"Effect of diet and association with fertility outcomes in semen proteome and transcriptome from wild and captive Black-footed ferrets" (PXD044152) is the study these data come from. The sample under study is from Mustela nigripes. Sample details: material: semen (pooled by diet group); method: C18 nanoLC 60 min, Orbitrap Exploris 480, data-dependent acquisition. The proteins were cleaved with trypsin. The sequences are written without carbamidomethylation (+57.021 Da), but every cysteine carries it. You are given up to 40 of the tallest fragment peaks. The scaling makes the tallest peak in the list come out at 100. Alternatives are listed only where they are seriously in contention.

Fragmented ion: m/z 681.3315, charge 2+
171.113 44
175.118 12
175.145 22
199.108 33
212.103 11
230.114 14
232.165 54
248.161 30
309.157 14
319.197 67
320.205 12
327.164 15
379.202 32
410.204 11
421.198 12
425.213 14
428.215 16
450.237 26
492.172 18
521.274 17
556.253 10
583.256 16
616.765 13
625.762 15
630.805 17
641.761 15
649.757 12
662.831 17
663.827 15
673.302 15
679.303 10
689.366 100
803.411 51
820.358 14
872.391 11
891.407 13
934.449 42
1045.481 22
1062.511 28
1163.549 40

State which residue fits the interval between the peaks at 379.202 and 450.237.
The gap equals 71.035 and corresponds to alanine (A), which has a residue mass of 71.037.

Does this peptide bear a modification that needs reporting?
None to report.

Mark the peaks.
y2 +TK 248.161 | y3 +M 379.202 | y4 +A 450.237 | y5 +A 521.274 | y7 +PA 689.366 | y8 +N 803.411 | y9 +M 934.449 | y10 +Q 1062.511 | y11 +T 1163.549 | y12^2+ +P 630.805 | b2 +TP 199.108 | b4 +TQ 428.215 | b6 +MN 673.302 | y10-NH3 1045.481 | b4-H2O 410.204 | a2 171.113 | internal NP 212.103 | internal TQ 230.114 | internal PTQ-H2O 309.157 | internal PTQ 327.164

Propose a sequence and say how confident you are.
TPTQMNPAAAMTK (prob. 99%)

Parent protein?
IQ domain-containing protein N (IQCN, A0A8U0S9D6, Mustela putorius), residues 371 to 383.